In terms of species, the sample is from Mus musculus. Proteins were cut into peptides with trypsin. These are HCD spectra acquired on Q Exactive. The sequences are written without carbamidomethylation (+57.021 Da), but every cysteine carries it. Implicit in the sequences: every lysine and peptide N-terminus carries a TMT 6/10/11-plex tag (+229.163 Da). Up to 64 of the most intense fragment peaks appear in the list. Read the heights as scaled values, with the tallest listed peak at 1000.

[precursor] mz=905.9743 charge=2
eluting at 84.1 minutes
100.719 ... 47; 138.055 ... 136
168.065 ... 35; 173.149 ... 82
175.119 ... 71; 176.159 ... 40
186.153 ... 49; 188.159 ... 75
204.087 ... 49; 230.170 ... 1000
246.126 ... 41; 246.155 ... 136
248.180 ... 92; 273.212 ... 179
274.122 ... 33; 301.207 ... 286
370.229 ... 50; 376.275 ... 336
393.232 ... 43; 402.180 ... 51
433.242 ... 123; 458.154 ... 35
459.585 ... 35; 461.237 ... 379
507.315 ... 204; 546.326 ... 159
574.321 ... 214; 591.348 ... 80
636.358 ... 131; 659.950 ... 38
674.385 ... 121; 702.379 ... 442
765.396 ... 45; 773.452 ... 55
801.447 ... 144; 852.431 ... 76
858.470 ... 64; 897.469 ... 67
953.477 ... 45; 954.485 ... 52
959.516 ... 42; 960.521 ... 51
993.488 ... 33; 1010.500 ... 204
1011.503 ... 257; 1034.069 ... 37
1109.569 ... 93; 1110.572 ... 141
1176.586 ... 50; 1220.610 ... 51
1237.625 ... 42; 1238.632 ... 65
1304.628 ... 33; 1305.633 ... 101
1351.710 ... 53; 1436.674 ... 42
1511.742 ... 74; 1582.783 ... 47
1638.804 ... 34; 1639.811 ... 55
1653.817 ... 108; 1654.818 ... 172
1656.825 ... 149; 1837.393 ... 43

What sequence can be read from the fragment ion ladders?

The precursor ion (m/z 905.9743, charge 2+) has a neutral mass of 1809.934 Da.

y series (read from the C-terminus; start 19.018, water plus a proton):
y1 376.275: +357.257 = K(+229.16)
y2 507.315: +131.040 = M
y3 636.358: +129.043 = E
y4 765.396: +129.038 = E
y5 852.431: +87.035 = S
y6 953.477: +101.046 = T
y7 1010.500: +57.023 = G
y8 1109.569: +99.069 = V
y9 1237.625: +128.056 = Q
Step from the final y ion to the whole peptide (MH+): 573.32 = a stretch of undetermined residues

b series, read from the N-terminus, beginning at a proton (1.007):
b1 301.207: +300.200 = A with the terminal +229.16
b2 461.237: +160.030 = C(+57.02)
b3 574.321: +113.084 = L/I
b4 702.379: +128.058 = Q
b5 801.447: +99.068 = V
b6 858.470: +57.023 = G
b7 959.516: +101.046 = T
b ion 1304.628: +345.112 = a stretch of undetermined residues
Beyond the last b ion, up to the whole peptide (MH+, less water): 488.30 = a mass that would fit K(+229.16) + M

For the matched peptide, ACLQVGTSEEMK, the calculated mass is 1809.937 Da. The masses do not tell L from I, so that choice is not read from the ladders.

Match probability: 99%
Labelled peaks:
ion	m/z
tag ion	230.170
internal CL-28	246.126
a(1)	273.212
internal CL	274.122
b(1)	301.207
y(1)	376.275
internal CLQ	402.180
a(2)	433.242
b(2)	461.237
y(2)	507.315
a(3)	546.326
b(3)	574.321
y(3)	636.358
a(4)	674.385
b(4)	702.379
y(4)	765.396
a(5)	773.452
b(5)	801.447
y(5)	852.431
b(6)	858.470
p-17^2	897.469
y(6)	953.477
y(6)+i	954.485
b(7)	959.516
y(7)	1010.500
y(7)+i	1011.503
y(8)	1109.569
y(9)-17	1220.610
y(9)	1237.625
b(10)	1304.628